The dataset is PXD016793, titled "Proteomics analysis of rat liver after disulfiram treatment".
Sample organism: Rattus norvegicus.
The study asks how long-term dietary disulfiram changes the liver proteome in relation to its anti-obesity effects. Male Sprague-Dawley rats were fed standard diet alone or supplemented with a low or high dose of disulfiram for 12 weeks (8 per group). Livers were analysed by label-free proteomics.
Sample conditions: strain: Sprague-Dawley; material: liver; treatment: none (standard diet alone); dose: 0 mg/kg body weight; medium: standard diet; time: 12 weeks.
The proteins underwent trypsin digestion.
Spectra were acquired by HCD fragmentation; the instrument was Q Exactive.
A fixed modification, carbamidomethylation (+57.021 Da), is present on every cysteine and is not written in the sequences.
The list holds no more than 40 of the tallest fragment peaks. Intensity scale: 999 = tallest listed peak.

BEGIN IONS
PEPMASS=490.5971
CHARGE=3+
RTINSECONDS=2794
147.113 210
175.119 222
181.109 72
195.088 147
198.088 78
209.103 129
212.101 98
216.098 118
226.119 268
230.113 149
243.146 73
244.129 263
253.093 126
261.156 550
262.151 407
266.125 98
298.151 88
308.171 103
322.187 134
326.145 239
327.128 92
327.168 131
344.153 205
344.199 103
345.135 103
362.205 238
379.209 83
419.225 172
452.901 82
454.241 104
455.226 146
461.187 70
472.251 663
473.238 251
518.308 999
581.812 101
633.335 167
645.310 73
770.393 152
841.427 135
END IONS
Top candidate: IGHALHAHDPVFR
Estimated confidence: 99%
Error: +0.5 ppm
Matched intensity: 34%
Bond coverage: 9 of 12
Organism: Rattus norvegicus
Precursor neutral mass: 1468.769 Da
Order not shown by the fragments: G2-H3, L5-H6, P10-V11
Peak identities: 175.12 y1 | 266.13 internal GHA | 308.17 b3 | 322.19 y2 | 344.20 internal PVF | 379.21 b4 | 419.23 b8^2+ | 452.90 y12^3+ | 461.19 internal HAHD | 518.31 y4 | 581.81 y10^2+ | 633.34 y5 | 770.39 y6 | 841.43 y7